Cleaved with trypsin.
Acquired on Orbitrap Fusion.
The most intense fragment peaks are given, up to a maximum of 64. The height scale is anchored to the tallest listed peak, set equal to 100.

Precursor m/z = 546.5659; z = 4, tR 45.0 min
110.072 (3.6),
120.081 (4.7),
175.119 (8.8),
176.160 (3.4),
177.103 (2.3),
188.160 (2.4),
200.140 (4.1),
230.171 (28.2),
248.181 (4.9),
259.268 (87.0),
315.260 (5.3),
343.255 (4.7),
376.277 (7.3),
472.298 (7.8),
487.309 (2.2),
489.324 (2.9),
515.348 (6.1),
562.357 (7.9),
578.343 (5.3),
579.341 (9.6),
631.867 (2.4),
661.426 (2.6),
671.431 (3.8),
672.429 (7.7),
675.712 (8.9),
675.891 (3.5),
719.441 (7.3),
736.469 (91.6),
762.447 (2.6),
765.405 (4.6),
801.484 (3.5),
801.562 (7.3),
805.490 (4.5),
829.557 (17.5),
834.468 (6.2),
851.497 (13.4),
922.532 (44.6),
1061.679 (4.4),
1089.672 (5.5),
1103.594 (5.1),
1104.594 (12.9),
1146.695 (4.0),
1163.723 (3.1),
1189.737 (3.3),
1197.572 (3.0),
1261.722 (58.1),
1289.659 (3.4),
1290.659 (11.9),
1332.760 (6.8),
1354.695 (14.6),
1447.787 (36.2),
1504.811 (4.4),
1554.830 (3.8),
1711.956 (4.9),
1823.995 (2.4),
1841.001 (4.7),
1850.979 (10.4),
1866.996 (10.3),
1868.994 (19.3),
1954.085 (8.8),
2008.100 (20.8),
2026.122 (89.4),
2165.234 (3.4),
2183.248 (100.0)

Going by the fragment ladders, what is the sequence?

Precursor: m/z 546.5659; charge: 4+; neutral mass: 2182.234 Da.

In the y series, reading runs from the C-terminus and begins at water plus a proton (19.018):
y1 175.119: +156.101 = R
y(n) 736.469: +561.350 = a stretch of undetermined residues
y(n) 851.497: +115.028 = possibly D
y(n) 922.532: +71.035 = A
y(n) 1354.695: +432.163 = a stretch of undetermined residues
y(n) 1711.956: +357.261 = K(+229.16)
y(n) 1841.001: +129.045 = E
Step from the last y ion to MH+: 342.24 = L/I with the terminal +229.16

b fragments, read from the N-terminus, starting with one proton (1.007):
b1 343.255: +342.248 = L/I with the terminal +229.16
b2 472.298: +129.043 = E
b3 829.557: +357.259 = K(+229.16)
b5 1089.672: +260.115 = a gap (could be L/I + M(+15.99), or P + Y, in either order)
b6 1146.695: +57.023 = G
b7 1261.722: +115.027 = D
b8 1332.760: +71.038 = A
b9 1447.787: +115.027 = possibly D
b10 1504.811: +57.024 = G
Difference between MH+ less water and the last b ion: 660.42 = a stretch of undetermined residues

Given the precursor mass, the b ion at 1504.811 and the y ion at 175.119 break bonds that are 504.32 apart: a gap (could be F + K(+229.16), in either order)

Reading, N- to C-terminus: [+229.1629]-LEK[+229.1629]{260.115}GDA{115.027}G{504.32}R (unresolved stretches are given as masses). Each L may be isoleucine.

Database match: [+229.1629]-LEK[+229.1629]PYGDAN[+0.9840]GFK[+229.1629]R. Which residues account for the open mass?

260.115 = PY (calculated 260.116)
115.027 = N[+0.9840] (calculated 115.027)
504.32 = FK[+229.1629] (calculated 504.326)
Its calculated mass is 2182.235 Da, and the precursor gives 2182.234.

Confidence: 99%
Fragment matches: 120.081 immonium F, 175.119 y1, 230.171 whole tag, 315.260 a1, 343.255 b1, 472.298 b2, 487.309 internal EK[+229.1629], 515.348 y2-NH3, 562.357 internal GFK[+229.1629], 719.441 y4-NH3, 736.469 y4, 801.562 a3, 829.557 b3, 834.468 y5-NH3, 851.497 y5, 922.532 y6, 1061.679 a5, 1089.672 b5, 1146.695 b6, 1261.722 b7, 1332.760 b8, 1354.695 y10, 1447.787 b9, 1504.811 b10, 1711.956 y11, 1841.001 y12, 2183.248 parent